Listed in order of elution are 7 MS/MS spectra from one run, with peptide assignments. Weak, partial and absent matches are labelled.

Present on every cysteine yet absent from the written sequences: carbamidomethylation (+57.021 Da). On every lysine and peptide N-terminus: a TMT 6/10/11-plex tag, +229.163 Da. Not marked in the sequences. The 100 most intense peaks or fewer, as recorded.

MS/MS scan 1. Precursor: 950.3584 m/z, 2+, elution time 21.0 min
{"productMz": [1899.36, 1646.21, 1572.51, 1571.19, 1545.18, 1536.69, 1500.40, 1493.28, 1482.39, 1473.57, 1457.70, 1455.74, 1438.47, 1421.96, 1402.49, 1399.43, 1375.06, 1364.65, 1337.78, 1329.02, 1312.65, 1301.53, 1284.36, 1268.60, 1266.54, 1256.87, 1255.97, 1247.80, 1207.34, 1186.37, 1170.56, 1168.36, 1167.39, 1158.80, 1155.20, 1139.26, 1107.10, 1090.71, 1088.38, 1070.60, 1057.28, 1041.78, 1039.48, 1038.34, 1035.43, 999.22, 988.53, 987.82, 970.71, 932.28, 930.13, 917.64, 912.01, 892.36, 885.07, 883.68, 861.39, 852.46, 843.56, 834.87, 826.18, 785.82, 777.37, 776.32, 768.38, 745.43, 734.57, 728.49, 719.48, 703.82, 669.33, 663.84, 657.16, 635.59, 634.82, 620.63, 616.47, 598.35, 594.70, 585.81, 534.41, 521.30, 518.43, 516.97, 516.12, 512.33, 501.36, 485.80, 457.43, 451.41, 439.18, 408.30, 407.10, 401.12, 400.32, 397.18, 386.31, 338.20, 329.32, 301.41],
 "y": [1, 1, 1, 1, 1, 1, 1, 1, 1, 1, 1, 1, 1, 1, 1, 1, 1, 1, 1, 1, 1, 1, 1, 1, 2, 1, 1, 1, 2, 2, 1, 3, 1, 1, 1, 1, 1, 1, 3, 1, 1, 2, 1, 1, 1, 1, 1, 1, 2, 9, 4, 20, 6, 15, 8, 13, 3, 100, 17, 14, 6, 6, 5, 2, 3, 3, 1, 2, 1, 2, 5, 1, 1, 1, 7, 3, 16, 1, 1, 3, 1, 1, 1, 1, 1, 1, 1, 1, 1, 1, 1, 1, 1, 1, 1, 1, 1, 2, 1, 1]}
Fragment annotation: 616.47 [b4]; 745.43 [b5]; 634.82 [b9^2]; 1186.37 [y10-H3PO4]; 1266.54 [y10-H2O]; 1402.49 [y12-H3PO4]; 728.49 [b5-NH3]; 970.71 [b7-H3PO4]; 1041.78 [b8-H3PO4]; 1170.56 [b9-H3PO4]; 585.81 [b9-H3PO4^2]; 669.33 [b10-H3PO4^2]; 834.87 [b13-H3PO4^2]; 883.68 [b6-H2O or b13^2]
Top hit: VATDERS[Phospho]AES[Phospho]SEDD (0.85); else VATDERS[Phospho]AESS[Phospho]EDD (0.10)
Same sequence; the site is what is uncertain.

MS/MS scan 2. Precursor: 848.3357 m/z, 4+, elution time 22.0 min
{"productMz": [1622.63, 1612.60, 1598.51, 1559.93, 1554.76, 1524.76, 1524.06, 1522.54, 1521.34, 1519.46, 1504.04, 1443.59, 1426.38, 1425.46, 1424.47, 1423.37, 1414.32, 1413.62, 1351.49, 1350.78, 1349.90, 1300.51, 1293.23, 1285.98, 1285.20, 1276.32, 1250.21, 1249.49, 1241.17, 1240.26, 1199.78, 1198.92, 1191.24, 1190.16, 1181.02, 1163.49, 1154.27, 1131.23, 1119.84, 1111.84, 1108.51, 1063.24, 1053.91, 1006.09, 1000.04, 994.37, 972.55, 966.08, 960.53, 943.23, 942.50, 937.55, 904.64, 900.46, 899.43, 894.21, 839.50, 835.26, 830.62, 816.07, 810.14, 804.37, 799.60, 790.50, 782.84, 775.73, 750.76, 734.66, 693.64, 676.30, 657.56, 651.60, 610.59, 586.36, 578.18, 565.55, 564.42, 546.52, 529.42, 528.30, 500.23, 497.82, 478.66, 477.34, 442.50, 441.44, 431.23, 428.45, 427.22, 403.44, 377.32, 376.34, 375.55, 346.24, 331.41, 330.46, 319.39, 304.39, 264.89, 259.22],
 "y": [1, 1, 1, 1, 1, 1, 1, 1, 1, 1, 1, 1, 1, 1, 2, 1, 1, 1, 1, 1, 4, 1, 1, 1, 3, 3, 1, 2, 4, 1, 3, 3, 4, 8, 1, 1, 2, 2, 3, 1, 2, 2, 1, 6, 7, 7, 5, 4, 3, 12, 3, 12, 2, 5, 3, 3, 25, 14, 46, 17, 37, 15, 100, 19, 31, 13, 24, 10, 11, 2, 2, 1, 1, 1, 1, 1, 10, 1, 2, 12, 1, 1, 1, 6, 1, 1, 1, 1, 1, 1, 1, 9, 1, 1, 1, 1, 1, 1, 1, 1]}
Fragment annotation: 376.34 [y1]; 477.34 [y2]; 564.42 [y3]; 693.64 [y4]; 1006.09 [b14^2]; 1119.84 [b16^2]; 1198.92 [b18^2]; 1249.49 [b19^2]; 1285.20 [b20^2]; 972.55 [b6-NH3]; 899.43 [b13-H3PO4^2]; 1190.16 [b18-H2O^2]; 377.32 [y1 isotope]; 565.55 [y3 isotope]
Top hit: NYAES[Phospho]DHS[Phospho]EDEDNDNNSATAEESTK (0.35); else NY[Phospho]AESDHS[Phospho]EDEDNDNNSATAEESTK (0.30); else NY[Phospho]AES[Phospho]DHSEDEDNDNNSATAEESTK (0.25)
Same sequence; the site is what is uncertain.

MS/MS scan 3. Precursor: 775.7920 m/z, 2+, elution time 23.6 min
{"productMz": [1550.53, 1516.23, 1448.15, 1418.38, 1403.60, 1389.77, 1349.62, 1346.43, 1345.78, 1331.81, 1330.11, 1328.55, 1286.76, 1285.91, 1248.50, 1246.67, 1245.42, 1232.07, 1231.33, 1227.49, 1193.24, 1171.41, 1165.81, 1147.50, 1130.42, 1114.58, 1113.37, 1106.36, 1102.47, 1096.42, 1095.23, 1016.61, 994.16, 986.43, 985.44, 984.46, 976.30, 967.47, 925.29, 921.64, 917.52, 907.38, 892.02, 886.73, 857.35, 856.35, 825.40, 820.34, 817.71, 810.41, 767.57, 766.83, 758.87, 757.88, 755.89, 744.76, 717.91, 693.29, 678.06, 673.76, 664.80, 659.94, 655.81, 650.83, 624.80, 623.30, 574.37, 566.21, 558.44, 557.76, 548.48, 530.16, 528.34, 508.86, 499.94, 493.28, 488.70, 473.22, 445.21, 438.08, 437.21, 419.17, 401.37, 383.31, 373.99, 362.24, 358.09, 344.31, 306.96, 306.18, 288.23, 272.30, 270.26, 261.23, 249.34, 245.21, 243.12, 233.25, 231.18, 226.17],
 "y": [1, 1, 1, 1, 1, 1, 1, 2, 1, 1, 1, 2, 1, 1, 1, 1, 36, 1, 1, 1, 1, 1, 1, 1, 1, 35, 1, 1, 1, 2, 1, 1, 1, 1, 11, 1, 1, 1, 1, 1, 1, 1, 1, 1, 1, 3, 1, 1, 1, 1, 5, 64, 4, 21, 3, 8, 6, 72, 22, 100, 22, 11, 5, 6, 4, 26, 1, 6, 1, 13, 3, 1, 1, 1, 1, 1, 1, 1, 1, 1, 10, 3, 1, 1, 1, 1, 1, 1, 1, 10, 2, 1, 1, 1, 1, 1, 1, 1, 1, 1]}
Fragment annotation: 306.18 [y3]; 437.21 [y4]; 566.21 [y5]; 856.35 [b5]; 985.44 [b6]; 1114.58 [b7]; 1245.42 [b8]; 419.17 [y4-H2O]; 528.34 [b3-H3PO4]; 1147.50 [b8-H3PO4]; 766.83 [prec-H2O^2]; 438.08 [y4 isotope]; 857.35 [b5 isotope]; 986.43 [b6 isotope]
Top hit: S[Phospho]QTDDEEMTGE (0.65); else SQT[Phospho]DDEEMTGE (0.30)
Same sequence; the site is what is uncertain.

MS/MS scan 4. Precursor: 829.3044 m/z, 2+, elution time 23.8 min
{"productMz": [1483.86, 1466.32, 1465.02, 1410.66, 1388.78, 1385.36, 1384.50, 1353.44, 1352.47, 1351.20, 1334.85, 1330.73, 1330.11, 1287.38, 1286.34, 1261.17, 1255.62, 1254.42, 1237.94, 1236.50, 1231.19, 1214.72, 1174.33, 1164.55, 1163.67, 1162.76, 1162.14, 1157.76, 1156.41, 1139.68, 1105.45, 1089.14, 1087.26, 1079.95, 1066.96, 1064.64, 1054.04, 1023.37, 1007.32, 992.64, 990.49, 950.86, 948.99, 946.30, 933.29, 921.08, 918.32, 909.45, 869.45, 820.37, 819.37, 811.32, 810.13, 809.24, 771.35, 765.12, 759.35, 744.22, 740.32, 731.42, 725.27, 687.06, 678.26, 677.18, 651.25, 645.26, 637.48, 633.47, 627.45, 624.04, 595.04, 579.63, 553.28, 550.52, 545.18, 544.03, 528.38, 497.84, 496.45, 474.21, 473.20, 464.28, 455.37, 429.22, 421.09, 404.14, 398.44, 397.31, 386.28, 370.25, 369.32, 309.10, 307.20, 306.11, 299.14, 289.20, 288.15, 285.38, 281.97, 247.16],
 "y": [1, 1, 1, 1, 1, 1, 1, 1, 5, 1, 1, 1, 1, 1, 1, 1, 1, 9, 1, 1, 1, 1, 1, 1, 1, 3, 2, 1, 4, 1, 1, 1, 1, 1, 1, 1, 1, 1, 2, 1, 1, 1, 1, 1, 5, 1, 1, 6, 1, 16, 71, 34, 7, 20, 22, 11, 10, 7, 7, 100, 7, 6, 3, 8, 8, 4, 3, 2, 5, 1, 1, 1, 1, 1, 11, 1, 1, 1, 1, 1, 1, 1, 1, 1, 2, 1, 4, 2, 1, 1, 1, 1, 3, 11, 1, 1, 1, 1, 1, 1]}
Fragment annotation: 306.11 [y2]; 651.25 [y5]; 933.29 [y7]; 725.27 [b5]; 1352.47 [b10]; 627.45 [b5-H3PO4]; 909.45 [b7-H3PO4]; 1254.42 [b10-H3PO4]; 1255.62 [b10-H3PO4 isotope]; 1353.44 [b10 isotope]
Top hit: S[Phospho]VGGDS[Phospho]DTEDMR (0.98)

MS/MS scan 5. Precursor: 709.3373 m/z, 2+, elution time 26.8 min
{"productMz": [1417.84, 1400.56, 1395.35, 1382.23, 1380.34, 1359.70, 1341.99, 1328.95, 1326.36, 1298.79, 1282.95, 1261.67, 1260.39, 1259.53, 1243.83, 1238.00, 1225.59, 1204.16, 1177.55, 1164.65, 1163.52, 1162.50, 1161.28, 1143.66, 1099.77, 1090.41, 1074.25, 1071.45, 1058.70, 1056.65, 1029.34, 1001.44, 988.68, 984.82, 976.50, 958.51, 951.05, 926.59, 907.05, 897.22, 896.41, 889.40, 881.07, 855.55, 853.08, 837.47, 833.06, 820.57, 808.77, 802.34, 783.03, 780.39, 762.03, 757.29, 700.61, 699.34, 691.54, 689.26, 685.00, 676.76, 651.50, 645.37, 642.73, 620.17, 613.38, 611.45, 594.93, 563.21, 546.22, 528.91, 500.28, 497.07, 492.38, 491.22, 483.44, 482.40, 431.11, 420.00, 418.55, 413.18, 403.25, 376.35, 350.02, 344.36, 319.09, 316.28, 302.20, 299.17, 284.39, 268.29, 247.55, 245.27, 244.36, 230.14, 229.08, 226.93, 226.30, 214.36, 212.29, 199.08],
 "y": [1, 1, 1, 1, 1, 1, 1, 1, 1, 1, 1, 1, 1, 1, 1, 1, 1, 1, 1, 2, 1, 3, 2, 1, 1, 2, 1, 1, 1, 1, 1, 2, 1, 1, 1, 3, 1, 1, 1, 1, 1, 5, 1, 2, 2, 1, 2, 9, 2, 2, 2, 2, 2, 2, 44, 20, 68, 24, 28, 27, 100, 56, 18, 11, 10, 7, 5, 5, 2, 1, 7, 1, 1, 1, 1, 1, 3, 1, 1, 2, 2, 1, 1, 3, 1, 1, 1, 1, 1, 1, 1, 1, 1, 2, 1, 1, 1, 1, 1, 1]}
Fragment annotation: 563.21 [y5]; 620.17 [y6]; 820.57 [y8]; 344.36 [b1]; 431.11 [b2]; 689.26 [y7-H2O]; 889.40 [y9-H3PO4]; 500.28 [b3-H3PO4]; 613.38 [b4-H3PO4]; 780.39 [b5-H2O]; 1001.44 [b8-H3PO4]; 403.25 [a2]; 700.61 [prec-H2O^2]
Top hit: NSS[Phospho]ISGPFGSR (0.85); else NS[Phospho]SISGPFGSR (0.10); else NSSIS[Phospho]GPFGSR (0.05)
Same sequence; the site is what is uncertain.

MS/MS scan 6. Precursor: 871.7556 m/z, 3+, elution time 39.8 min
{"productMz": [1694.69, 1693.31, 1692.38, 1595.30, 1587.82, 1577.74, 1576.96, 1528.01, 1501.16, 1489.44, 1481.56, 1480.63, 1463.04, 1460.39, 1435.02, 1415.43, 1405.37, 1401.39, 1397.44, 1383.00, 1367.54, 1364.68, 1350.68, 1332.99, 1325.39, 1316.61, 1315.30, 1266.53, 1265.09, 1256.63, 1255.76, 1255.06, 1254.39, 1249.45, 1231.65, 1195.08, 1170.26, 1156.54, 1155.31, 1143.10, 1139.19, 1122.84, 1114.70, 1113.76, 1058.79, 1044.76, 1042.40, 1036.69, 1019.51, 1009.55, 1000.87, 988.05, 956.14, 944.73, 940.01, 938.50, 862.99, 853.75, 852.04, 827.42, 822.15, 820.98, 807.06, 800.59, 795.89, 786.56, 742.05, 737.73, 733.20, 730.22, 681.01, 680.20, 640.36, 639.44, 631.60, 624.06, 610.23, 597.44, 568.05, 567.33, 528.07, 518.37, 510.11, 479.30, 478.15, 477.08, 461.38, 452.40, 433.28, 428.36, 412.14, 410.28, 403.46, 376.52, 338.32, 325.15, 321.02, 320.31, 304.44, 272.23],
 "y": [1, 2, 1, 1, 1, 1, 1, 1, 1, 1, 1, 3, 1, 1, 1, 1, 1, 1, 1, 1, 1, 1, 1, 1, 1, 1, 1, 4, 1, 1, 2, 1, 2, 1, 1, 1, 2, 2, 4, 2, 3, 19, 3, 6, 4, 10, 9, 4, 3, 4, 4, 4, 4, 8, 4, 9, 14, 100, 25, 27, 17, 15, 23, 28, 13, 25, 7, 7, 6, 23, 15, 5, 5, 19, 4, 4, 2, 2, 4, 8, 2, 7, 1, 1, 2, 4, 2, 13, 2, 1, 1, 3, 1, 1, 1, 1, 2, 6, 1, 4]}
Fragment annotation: 272.23 [y2]; 1042.40 [y9]; 1254.39 [y11]; 1480.63 [y13]; 567.33 [b8^2]; 624.06 [b9^2]; 730.22 [b11^2]; 786.56 [b12^2]; 944.73 [b15^2]; 1044.76 [b17^2]; 938.50 [y8-NH3]; 639.44 [b4-H2O]; 452.40 [b6-H2O^2]; 518.37 [b8-H3PO4^2]; 631.60 [b10-H3PO4^2]; 737.73 [b12-H3PO4^2]; 820.98 [b13-H2O^2]; 1122.84 [b19-H3PO4^2]; 1481.56 [y13 isotope]
Top hit: GRLTPS[Phospho]PDIIVLSDNEASS[Phospho]PR (0.70); else GRLT[Phospho]PSPDIIVLSDNEASS[Phospho]PR (0.20); else GRLTPS[Phospho]PDIIVLSDNEAS[Phospho]SPR (0.05)
Same sequence; the site is what is uncertain.

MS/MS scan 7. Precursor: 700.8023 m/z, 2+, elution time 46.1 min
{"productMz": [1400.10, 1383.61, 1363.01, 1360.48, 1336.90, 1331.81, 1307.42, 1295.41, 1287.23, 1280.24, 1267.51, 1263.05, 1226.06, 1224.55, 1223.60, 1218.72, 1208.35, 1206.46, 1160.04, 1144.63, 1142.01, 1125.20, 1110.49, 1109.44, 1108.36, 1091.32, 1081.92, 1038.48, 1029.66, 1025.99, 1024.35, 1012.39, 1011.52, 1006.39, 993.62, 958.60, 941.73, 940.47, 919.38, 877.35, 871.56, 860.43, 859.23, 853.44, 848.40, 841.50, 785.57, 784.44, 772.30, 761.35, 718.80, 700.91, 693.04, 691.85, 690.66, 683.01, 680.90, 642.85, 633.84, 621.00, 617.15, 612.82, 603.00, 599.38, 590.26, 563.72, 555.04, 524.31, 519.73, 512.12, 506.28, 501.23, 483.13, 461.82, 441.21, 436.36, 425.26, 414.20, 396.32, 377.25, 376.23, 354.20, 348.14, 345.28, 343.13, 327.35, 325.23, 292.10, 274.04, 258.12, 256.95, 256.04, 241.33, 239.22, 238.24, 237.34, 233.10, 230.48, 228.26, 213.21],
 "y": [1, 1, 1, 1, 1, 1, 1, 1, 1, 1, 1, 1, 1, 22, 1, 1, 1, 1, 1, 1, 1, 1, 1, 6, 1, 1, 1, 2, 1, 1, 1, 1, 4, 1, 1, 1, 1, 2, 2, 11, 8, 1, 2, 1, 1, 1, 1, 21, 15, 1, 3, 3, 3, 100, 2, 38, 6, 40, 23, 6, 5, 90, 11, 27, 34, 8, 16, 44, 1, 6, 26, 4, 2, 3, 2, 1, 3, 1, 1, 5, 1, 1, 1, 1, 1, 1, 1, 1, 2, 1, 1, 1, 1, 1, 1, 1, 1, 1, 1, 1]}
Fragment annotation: 617.15 [y6]; 877.35 [y8]; 377.25 [b1]; 524.31 [b2]; 784.44 [b4]; 871.56 [b5]; 1109.44 [b7]; 1224.55 [b8]; 512.12 [y5-H2O]; 859.23 [y8-H2O]; 506.28 [b2-H2O]; 940.47 [b6-H3PO4]; 1011.52 [b7-H3PO4]; 691.85 [prec-H2O^2]; 785.57 [b4 isotope]; 1012.39 [b7-H3PO4 isotope]; 1110.49 [b7 isotope]
Top hit: FFPYSS[Phospho]ADAS (0.90); else FFPYS[Phospho]SADAS (0.10)
Same sequence; the site is what is uncertain.

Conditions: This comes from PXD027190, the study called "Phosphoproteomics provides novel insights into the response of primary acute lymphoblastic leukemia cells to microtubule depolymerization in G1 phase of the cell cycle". Sample origin: Homo sapiens. The study asks which protein expression and phosphorylation changes follow microtubule depolymerization by vincristine in G1-phase primary acute lymphoblastic leukemia cells. Elutriated G1 cells were treated with vehicle or vincristine for 12 h, with or without palbociclib pretreatment to block death induction, in biological triplicate and measured by TMT-multiplexed phosphoproteomics and total proteomics. enzyme=trypsin. Instrument = Orbitrap Fusion Lumos. The fragment scans are low resolution (about ±0.5 m/z).